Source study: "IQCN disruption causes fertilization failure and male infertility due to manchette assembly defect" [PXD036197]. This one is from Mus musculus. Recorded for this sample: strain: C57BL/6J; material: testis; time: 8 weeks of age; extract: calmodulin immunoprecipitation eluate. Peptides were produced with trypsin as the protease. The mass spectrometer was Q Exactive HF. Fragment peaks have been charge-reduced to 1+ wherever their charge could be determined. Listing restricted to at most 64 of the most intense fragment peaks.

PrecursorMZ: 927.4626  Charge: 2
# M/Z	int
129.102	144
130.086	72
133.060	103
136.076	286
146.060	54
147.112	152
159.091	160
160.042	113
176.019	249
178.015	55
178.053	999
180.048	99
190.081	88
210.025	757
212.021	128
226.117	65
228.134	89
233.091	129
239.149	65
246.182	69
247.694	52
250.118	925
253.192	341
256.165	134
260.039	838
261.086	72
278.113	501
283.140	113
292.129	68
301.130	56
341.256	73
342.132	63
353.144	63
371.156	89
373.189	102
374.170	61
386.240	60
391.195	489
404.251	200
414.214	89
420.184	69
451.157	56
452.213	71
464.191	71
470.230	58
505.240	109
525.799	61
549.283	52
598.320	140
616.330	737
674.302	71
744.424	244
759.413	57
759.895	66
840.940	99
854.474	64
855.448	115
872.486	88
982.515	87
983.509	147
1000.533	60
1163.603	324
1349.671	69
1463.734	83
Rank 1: NYLNWYQQKPDGTVK (very high, 99%)
Chemical formula: C85H124N22O25
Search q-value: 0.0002
Specificity: one end was not made by the enzyme
Residues whose order the peaks leave open: N1-Y2, P10-D11, G12-T13
Explained peaks: y1-H2O = 129.10, y1-NH3 = 130.09, immonium Y = 136.08, y1 = 147.11, immonium W = 159.09, internal-LN = 228.13, y2 = 246.18, a2 = 250.12, b2-NH3 = 261.09, b2 = 278.11, internal-YQ = 292.13, internal-NW = 301.13, internal-PDGT = 371.16, b3-H2O = 373.19, b3-NH3 = 374.17, y4-H2O = 386.24, b3 = 391.20, y4 = 404.25, internal-LNW = 414.21, internal-YQQ = 420.18, internal-NWY = 464.19, b4 = 505.24, y6-H2O = 598.32, y6 = 616.33, b5-NH3 = 674.30, y7 = 744.42, y8-H2O = 854.47, y8-NH3 = 855.45, y8 = 872.49, y9-H2O = 982.52, y9-NH3 = 983.51, y9 = 1000.53, y10 = 1163.60, y11 = 1349.67, y12 = 1463.73